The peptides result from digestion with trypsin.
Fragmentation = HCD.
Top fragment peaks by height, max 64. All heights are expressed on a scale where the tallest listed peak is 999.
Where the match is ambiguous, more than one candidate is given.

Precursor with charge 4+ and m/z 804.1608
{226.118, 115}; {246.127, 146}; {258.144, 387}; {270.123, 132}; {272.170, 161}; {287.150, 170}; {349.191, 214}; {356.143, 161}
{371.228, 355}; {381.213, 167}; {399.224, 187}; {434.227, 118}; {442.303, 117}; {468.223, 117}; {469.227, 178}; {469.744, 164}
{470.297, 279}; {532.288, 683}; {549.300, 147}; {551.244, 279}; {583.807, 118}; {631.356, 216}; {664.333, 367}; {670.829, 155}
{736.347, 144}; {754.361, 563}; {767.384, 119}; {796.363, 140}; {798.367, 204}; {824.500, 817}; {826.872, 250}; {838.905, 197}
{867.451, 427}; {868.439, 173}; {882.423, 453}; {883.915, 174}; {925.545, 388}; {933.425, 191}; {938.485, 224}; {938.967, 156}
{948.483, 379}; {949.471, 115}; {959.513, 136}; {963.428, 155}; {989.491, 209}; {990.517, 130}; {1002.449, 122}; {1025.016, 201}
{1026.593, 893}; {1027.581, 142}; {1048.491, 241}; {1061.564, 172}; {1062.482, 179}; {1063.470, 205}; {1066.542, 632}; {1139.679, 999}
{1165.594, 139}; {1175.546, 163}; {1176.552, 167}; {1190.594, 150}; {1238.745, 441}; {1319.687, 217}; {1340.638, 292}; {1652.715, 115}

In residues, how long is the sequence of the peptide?
Residue count: 31.

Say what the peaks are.
m/z 349.191: y3
m/z 551.244: y5
m/z 664.333: y6
m/z 948.483: y9
m/z 1061.564: y10
m/z 1190.594: y11
m/z 838.905: y16^2
m/z 882.423: y17^2
m/z 938.967: y18^2
m/z 989.491: y19^2
m/z 1025.016: y20^2
m/z 399.224: b4
m/z 754.361: b7
m/z 867.451: b8
m/z 938.485: b9
m/z 1066.542: b10
m/z 1165.594: b11
m/z 381.213: b4-H2O
m/z 736.347: b7-H2O
m/z 1319.687: b13-H2O
m/z 371.228: a4
m/z 356.143: PEE internal
m/z 469.227: PEEI internal

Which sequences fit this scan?
1. PVTTPEEIAQVATISAN[+0.9840]GDKEIGNIISDAMK, 0.99

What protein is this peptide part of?
60 kDa heat shock protein, mitochondrial (HSPD1, P10809), residues 161 to 191.

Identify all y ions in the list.
y3, y5, y6, y9, y10, y11, y16, y17, y18, y19 and y20.

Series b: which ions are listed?
b4, b7, b8, b9, b10 and b11.